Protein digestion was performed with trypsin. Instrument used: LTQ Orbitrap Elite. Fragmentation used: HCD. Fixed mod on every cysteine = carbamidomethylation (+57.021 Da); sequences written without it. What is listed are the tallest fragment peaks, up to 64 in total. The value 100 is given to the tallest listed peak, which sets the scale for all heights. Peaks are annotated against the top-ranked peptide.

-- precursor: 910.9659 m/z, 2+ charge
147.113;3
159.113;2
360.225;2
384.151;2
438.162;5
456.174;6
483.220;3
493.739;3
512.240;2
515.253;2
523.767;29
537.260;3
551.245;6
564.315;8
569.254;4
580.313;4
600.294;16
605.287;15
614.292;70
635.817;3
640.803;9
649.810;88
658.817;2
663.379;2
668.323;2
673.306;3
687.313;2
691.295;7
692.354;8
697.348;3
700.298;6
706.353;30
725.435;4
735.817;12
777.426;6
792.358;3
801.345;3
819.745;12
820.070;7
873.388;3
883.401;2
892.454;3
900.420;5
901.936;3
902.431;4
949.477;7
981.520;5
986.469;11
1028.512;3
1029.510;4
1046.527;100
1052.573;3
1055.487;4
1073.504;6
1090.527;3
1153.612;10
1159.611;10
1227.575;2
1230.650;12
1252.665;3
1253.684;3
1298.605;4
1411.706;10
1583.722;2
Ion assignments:
* 981.52 = y9+
* 1052.57 = y10+ +A
* 1153.61 = y11+ +T
* 1252.67 = y12+ +V
* 456.17 = b5+
* 569.25 = b6+ +L
* 668.32 = b7+ +V
* 438.16 = b5-H2O+
* 551.25 = b6-H2O+
Ranked matches:
* [-17.0265]-QGADTLVTAGAIQSNHVR	probable, 90%
PTMs: cyclisation to pyroglutamate on the N-terminus | Chemical formula: C76H125N25O27 | Error: -0.2 ppm | Share of listed intensity explained: 7% | Bonds covered: 5 of 17